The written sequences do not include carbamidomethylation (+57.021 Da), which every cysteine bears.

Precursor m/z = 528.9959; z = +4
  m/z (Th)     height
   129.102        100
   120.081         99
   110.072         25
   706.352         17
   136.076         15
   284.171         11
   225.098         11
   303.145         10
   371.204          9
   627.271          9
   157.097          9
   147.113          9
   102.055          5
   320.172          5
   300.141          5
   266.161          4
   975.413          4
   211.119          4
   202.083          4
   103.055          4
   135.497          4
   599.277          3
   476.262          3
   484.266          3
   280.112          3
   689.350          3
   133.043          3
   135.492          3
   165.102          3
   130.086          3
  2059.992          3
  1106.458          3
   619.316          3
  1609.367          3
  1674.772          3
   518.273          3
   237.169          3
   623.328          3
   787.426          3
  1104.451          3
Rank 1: GVYRFCFSNEFSTFSHK (0.99)
Matched intensity: 84%
Backbone bonds with an ion: 9 of 16
Protein: Transmembrane emp24 domain-containing protein 3 (Tmed3, Q78IS1)
Residues: 100-116
Species: Mus musculus
Precursor neutral mass: 2111.954 Da
Assignments:
147.113 y1
284.171 y2
371.204 y3
518.273 y4
619.316 y5
706.352 y6
157.097 b2
476.262 b4
623.328 b5
130.086 y1-NH3
266.161 y2-H2O
975.413 b16-NH3 2+
129.102 a2
202.083 int(SN)
225.098 int(SH)
320.172 int(YR)
627.271 int(YRFC)
102.055 imm(E)
110.072 imm(H)
120.081 imm(F)
133.043 imm(C(cam))
136.076 imm(Y)

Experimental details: Sample species: Mus musculus. Sample details: fraction: SAX fraction pH 3. Digestion: trypsin. Fragmentation technique: HCD.